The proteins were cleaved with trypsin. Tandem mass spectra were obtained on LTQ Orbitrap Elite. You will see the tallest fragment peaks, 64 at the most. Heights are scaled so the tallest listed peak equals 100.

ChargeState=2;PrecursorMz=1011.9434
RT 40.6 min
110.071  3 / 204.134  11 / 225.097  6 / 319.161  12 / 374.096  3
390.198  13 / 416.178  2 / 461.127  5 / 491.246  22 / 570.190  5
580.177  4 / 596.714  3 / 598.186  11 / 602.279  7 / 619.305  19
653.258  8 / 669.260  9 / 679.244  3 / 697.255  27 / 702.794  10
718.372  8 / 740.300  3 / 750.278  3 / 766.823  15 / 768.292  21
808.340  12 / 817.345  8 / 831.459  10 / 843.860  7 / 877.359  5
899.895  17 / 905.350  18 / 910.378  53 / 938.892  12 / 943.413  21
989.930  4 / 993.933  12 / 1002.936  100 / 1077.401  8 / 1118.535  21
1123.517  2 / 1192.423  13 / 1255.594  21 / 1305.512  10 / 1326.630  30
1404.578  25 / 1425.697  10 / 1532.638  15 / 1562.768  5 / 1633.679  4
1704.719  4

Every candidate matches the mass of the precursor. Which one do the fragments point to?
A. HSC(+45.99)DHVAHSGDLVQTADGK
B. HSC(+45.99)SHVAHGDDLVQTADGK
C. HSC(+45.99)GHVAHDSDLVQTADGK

Select B (HSC(+45.99)SHVAHGDDLVQTADGK).

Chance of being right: 0.99
Ions assigned: y2 = 204.134, y3 = 319.161, y4 = 390.198, y5 = 491.246, y6 = 619.305, y7 = 718.372, y8 = 831.459, y11 = 1118.535, y12 = 1255.594, y13 = 1326.630, y14 = 1425.697, y15 = 1562.768, y17^2+ = 899.895, y18^2+ = 943.413, b2 = 225.097, b3 = 374.096, b4 = 461.127, b5 = 598.186, b6 = 697.255, b7 = 768.292, b8 = 905.350, b10 = 1077.401, b11 = 1192.423, b11^2+ = 596.714, b12 = 1305.512, b12^2+ = 653.258, b13 = 1404.578, b13^2+ = 702.794, b14 = 1532.638, b14^2+ = 766.823, b15 = 1633.679, b15^2+ = 817.345, b16 = 1704.719, b17^2+ = 910.378, b18^2+ = 938.892, y6-NH3 = 602.279, b5-H2O = 580.177, b6-H2O = 679.244, b7-H2O = 750.278, b15-H2O^2+ = 808.340, b16-H2O^2+ = 843.860, a5 = 570.190, a6 = 669.260, a7 = 740.300, a8 = 877.359, prec-H2O^2+ = 1002.936, int(QTAD) = 416.178, imm. H = 110.071